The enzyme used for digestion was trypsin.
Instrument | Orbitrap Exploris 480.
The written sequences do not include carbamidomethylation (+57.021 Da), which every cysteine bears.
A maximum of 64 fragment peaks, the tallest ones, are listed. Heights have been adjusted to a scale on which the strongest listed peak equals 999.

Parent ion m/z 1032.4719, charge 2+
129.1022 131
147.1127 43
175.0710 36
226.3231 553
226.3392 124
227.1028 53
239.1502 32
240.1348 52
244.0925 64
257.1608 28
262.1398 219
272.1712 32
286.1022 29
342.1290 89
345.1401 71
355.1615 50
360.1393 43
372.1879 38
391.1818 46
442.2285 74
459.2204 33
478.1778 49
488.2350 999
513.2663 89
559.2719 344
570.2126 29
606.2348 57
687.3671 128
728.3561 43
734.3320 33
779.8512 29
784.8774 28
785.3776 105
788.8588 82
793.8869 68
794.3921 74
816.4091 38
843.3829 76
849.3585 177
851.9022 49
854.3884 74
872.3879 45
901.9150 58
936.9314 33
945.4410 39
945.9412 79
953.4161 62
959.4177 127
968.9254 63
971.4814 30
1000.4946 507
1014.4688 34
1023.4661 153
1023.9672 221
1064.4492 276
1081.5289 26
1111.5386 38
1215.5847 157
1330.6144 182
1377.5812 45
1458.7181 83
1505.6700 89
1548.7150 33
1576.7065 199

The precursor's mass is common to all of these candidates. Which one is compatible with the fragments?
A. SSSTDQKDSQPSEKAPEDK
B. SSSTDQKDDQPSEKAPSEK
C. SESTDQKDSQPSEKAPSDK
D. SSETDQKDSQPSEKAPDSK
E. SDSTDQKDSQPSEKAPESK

Candidate A: SSSTDQKDSQPSEKAPEDK. Counting the matched b and y ions gives 24 for A, 13 for B, 4 for C, 4 for D and 2 for E.

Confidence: secure, 99%
Matched peaks: 129.10 = y1-H2O; 147.11 = y1; 175.07 = b2; 227.10 = internal PE; 244.09 = b3-H2O; 257.16 = internal QK; 262.14 = y2; 342.13 = internal PED; 345.14 = b4-H2O; 372.19 = internal DQK; 391.18 = y3; 442.23 = internal PSEK; 459.22 = internal QKDS; 478.18 = b5; 488.24 = y4; 513.27 = internal PSEKA; 559.27 = y5; 606.23 = b6; 687.37 = y6; 734.33 = b7; 779.85 = b15-H2O++; 784.88 = y14-H2O++; 785.38 = y14-NH3++; 788.86 = b15++; 793.89 = y14++; 794.39 = y14++ iso1; 816.41 = y7; 849.36 = b8; 936.93 = y17-NH3++; 945.44 = y17++; 945.94 = y17++ iso1; 959.42 = b18++; 1000.49 = y9; 1023.47 = precursor-H2O++; 1023.97 = precursor-NH3++; 1064.45 = b10; 1215.58 = y11; 1330.61 = y12; 1377.58 = b13; 1458.72 = y13; 1505.67 = b14; 1548.72 = a15; 1576.71 = b15